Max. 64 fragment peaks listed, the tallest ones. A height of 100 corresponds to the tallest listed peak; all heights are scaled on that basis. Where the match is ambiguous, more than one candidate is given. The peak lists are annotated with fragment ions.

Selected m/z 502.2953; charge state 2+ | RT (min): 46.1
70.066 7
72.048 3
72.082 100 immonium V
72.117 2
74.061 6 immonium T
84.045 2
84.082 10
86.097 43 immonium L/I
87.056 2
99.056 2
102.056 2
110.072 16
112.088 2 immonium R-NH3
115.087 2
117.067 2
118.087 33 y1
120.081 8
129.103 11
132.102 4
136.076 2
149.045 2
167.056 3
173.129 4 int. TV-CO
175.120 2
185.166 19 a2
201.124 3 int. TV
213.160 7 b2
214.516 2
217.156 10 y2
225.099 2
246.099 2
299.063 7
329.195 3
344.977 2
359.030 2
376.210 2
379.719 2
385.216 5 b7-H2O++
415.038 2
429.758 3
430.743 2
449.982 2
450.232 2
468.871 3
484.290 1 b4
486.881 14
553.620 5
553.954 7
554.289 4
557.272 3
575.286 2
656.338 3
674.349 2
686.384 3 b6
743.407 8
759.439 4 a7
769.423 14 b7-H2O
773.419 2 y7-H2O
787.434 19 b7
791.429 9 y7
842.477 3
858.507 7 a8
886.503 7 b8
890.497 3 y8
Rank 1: IVDRTTTVV, 0.99
Modifications: none; Elemental formula: C43H78N12O15; Calculated monoisotopic mass: 1002.5710 Da; Mass error: +5.1 ppm; Source protein: Neutral amino acid transporter A (SLC1A4, P43007); Position in protein: 454-462; Taxon: Homo sapiens; Measured neutral mass: 1002.576 Da

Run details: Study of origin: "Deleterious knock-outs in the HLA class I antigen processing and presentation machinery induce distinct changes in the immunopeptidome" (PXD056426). The sample was sourced from Homo sapiens. The sample: strain: HAP1; material: cultured cells; extract: HLA class I immunopeptides (W6/32 immunoprecipitation). No enzymatic digestion preceded the measurement of these peptides. MS instrument: Q Exactive HF | fragmentation: HCD.